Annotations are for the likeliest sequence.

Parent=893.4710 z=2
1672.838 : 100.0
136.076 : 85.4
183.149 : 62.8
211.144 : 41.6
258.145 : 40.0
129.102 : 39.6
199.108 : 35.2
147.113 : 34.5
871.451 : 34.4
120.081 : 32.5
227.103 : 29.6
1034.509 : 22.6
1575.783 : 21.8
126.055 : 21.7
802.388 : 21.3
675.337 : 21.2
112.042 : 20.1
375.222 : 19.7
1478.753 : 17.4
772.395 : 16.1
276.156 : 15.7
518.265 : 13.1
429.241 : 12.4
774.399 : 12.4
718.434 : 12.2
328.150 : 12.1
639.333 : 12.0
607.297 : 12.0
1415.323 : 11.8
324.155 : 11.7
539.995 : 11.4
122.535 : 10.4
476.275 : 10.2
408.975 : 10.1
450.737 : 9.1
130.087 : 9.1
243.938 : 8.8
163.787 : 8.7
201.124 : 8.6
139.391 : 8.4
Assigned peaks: 147.113 is y1 +K; 276.156 is y2 +E; 375.222 is y3 +V; 476.275 is y4 +T; 639.333 is y5 +Y; 802.388 is y6 +Y; 1478.753 is y12; 1575.783 is y13 +P; 1672.838 is y14 +P; 211.144 is b2 +IP; 129.102 is y1-H2O; 130.087 is y1-NH3; 258.145 is y2-H2O; 607.297 is b6-H2O; 183.149 is a2; 199.108 is int PE-CO; 201.124 is int SI; 227.103 is int PE; 324.155 is int PPE; 328.150 is int PET; 675.337 is int PETSIF; 120.081 is imm(F); 136.076 is imm(Y)
Top hit: IPPETSIFVYYTVEK (near certain, 99%)
Modified residues: none | Matched intensity: 74% | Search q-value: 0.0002 | Protein: Uncharacterized protein (TPE_2547, S6A962) | Location: 548-562 | Observed mass: 1784.927 Da

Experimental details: The digest was prepared with trypsin. For these measurements the instrument was Q Exactive.